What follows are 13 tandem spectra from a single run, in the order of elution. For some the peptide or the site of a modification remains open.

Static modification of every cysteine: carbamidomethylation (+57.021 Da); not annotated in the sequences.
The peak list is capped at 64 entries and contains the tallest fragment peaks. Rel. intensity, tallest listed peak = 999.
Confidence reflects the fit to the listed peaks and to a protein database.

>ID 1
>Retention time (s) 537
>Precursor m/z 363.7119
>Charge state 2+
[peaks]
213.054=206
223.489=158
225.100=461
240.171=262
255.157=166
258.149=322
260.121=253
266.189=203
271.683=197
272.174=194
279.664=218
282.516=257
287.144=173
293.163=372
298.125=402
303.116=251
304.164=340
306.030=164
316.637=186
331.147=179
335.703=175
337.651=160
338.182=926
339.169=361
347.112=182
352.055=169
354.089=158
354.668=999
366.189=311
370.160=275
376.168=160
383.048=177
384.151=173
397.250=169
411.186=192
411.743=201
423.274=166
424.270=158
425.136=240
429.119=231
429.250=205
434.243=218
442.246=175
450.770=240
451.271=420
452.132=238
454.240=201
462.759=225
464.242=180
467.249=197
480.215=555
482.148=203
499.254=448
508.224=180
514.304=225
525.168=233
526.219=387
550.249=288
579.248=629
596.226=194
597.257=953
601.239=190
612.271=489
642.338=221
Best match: unidentified

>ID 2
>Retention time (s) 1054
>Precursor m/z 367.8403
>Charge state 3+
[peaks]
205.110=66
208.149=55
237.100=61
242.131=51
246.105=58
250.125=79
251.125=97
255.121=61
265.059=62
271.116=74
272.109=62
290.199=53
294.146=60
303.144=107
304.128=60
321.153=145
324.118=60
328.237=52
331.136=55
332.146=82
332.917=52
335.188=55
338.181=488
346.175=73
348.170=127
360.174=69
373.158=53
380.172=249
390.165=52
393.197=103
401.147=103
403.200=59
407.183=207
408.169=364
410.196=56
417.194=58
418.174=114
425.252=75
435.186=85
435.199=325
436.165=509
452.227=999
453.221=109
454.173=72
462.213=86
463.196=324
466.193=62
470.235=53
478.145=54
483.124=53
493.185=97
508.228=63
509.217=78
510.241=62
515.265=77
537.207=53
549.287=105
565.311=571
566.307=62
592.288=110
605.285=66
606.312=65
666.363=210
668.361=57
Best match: unknown

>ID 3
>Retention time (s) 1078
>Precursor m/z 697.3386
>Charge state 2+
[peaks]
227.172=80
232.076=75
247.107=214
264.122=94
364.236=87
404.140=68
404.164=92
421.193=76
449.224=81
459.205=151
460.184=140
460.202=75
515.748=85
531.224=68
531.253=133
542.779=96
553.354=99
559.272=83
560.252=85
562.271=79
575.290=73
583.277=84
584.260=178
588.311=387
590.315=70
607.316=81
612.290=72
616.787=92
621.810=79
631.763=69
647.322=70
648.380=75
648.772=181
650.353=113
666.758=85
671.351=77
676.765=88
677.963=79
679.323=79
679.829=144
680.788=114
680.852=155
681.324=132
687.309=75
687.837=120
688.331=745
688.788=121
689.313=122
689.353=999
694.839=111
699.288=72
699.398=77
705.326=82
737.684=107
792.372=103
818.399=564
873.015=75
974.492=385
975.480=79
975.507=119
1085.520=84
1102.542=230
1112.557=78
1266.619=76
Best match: QYQGVETPSQTR (probable, 90%)
Fragment assignments:
y6: 689.35
parent-H2O++: 688.33
y7: 818.40
y5: 588.31
y9: 974.49
y10: 1102.54
b4-H2O: 459.21
b4-NH3: 460.18
y10-H2O++: 542.78
y10-NH3: 1085.52
b6: 705.33
y6-H2O: 671.35
b6-H2O: 687.31

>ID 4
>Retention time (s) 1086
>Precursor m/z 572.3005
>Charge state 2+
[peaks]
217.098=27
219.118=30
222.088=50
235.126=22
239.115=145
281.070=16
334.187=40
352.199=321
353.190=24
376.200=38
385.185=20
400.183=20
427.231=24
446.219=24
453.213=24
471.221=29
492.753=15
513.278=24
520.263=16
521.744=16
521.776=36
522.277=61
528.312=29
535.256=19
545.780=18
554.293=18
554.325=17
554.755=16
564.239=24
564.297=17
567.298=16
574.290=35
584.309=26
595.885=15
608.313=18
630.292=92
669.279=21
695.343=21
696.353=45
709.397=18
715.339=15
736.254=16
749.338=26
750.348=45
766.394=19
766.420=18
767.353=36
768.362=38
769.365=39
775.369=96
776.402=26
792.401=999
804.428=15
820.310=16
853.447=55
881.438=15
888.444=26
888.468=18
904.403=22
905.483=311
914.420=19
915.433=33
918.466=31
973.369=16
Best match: THLPSNTAFR (probable, 95%)
Fragment assignments:
y7: 792.40
b3: 352.20
y8: 905.48
b2: 239.12
y7-NH3: 775.37
b3-H2O: 334.19
y3-NH3: 376.20
y9++: 521.78
internal PSNTA: 471.22
y6: 695.34
internal PSNT: 400.18
y5: 608.31
y8-NH3: 888.47

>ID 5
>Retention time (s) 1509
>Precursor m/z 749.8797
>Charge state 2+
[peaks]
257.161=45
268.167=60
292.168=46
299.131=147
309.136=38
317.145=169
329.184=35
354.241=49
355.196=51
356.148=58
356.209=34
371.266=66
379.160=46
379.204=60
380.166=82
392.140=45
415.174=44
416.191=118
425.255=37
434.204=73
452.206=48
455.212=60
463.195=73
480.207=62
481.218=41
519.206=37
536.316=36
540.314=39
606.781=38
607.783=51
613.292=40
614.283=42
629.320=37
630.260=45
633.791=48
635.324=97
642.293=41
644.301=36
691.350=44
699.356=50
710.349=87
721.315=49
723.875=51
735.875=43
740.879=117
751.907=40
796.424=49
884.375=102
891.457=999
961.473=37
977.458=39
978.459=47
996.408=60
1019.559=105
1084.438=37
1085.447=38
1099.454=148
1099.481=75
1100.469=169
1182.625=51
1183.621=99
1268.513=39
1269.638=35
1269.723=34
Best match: TQSYKPEEVYVR (probable, 95%)
Fragment assignments:
y7: 891.46
b3: 317.15
b3-H2O: 299.13
parent-H2O++: 740.88
y8: 1019.56
y10++: 635.32
b4: 480.21
internal PEEV: 455.21
internal KPE: 355.20
y9: 1182.63
y11++: 699.36
internal QSY: 379.16
y2-NH3: 257.16
b10++: 613.29
y4: 536.32
y10: 1269.64

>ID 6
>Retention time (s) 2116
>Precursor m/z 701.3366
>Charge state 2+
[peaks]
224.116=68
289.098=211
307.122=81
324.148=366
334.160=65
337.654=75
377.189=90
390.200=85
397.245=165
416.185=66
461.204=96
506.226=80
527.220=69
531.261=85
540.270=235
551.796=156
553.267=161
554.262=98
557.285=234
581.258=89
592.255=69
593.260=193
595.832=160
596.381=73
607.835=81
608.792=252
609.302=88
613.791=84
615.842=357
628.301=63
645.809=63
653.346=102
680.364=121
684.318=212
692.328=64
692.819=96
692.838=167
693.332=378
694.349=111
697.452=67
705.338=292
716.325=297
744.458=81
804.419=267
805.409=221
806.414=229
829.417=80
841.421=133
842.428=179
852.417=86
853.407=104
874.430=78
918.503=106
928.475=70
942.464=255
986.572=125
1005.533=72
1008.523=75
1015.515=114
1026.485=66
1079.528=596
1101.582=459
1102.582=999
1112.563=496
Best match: no reliable match

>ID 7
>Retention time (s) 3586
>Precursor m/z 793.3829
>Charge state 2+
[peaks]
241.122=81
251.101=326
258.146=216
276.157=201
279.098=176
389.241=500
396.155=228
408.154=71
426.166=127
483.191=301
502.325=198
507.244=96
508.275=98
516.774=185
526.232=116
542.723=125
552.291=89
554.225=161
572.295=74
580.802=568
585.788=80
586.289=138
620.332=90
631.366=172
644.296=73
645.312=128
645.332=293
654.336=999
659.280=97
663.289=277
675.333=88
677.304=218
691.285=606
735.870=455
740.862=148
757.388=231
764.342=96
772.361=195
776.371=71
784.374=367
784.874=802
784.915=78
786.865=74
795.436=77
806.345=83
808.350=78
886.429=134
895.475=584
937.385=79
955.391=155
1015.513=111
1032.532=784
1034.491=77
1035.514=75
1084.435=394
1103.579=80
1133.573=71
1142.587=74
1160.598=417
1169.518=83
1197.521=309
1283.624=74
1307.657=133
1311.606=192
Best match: unknown

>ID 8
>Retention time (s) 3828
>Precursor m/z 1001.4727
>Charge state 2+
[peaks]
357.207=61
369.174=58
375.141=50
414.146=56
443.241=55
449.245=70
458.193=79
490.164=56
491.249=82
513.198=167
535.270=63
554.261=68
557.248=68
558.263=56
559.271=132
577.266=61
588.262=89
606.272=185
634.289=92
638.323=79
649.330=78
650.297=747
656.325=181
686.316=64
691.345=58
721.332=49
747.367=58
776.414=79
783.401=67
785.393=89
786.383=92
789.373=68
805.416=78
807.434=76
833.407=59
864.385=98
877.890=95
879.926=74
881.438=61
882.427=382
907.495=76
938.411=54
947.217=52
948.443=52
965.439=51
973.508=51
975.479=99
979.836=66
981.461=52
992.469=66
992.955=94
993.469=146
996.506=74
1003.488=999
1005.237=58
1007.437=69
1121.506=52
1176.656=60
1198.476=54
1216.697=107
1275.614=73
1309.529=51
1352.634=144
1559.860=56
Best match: KFMQDPMEIYIDNETK (probable, 90%)
Fragment assignments:
b5: 650.30
y7: 882.43
y5: 606.27
y11: 1352.63
b14++: 877.89
parent-NH3++: 992.96
internal PMEIY: 634.29
y5-H2O: 588.26
y4: 491.25
b8: 1007.44
y9-NH3++: 554.26
y13-H2O++: 789.37
parent-H2O++: 992.47
b4: 535.27

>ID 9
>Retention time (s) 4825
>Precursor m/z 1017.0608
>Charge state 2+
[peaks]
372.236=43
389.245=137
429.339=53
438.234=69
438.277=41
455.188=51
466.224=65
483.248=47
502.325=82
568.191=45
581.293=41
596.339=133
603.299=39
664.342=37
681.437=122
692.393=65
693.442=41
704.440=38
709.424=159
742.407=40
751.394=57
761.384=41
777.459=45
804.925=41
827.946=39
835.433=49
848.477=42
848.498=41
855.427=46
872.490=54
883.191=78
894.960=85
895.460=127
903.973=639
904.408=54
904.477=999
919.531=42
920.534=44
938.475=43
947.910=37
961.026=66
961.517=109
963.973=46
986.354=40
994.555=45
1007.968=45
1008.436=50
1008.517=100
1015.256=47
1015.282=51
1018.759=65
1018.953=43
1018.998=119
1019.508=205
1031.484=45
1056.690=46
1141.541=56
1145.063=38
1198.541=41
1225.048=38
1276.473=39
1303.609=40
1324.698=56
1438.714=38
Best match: no confident match

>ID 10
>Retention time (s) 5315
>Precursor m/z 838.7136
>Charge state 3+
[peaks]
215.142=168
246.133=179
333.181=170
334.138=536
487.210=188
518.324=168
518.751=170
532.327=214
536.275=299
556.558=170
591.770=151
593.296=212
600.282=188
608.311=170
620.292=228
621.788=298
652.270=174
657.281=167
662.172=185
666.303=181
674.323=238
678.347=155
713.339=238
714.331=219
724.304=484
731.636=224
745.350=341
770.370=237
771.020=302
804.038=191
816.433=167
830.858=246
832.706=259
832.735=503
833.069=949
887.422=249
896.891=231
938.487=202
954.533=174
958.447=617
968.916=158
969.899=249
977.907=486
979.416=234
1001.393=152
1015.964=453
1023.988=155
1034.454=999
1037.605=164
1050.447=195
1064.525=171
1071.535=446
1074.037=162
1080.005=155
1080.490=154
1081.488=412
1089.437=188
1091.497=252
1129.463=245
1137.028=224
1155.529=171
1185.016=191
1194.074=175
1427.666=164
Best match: none found

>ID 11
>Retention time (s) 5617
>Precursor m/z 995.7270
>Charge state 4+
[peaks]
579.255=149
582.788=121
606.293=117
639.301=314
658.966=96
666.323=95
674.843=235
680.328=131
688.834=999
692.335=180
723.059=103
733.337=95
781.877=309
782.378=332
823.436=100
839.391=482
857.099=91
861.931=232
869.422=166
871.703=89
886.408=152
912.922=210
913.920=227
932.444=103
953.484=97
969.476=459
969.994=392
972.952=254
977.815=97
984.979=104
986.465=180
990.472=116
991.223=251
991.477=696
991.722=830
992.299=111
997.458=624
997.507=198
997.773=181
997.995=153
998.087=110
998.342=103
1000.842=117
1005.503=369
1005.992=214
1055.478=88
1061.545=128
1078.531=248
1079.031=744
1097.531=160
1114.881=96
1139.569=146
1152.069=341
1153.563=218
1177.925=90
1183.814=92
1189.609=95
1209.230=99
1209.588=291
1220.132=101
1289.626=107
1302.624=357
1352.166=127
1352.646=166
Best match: none found

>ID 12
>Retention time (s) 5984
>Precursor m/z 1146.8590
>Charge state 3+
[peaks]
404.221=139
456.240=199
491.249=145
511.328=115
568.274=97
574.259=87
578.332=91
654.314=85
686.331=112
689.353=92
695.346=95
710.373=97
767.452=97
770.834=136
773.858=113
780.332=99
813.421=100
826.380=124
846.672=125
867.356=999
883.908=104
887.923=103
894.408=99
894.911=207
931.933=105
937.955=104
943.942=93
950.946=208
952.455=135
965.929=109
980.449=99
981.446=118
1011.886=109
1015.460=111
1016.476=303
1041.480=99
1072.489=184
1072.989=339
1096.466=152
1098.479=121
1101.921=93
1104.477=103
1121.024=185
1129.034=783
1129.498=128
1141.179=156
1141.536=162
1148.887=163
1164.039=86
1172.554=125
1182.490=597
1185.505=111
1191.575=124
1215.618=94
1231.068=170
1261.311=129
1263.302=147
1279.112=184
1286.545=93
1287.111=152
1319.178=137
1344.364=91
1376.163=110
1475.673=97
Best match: (+42.01)-ASNSSIGTSNKCLKCHQNDVDNNSPLFCTK (unlikely, 35%); KSVQTYLDDDEDNNHDLISINMMEQAVTTV (unlikely, 5%); something unlisted (possible, 60%)
Another sequence also explains some of the peaks.
Fragment assignments, taking the likeliest candidate:
b19++: 1072.99
y15++: 894.91
b11-NH3: 1072.49
y20-NH3++: 1231.07
parent-NH3+++: 1141.18
y14++: 826.38
b18++: 1015.46
y16-H2O++: 965.93
b16++: 894.41
y25++: 1475.67

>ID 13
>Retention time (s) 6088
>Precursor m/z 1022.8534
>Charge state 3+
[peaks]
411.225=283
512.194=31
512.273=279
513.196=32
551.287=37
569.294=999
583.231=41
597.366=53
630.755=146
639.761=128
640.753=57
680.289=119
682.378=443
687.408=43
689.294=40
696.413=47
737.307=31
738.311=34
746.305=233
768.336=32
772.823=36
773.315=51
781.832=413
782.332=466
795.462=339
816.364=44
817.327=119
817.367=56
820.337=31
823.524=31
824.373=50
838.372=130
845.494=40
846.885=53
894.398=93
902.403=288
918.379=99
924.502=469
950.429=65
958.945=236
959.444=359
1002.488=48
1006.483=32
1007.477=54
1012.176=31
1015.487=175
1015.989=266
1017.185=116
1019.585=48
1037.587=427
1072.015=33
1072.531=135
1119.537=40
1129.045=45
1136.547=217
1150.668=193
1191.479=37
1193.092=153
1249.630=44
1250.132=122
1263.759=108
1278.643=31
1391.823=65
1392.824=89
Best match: no reliable match

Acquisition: organism=Adineta vaga. enzyme=trypsin. What were the spectra measured on? timsTOF Pro.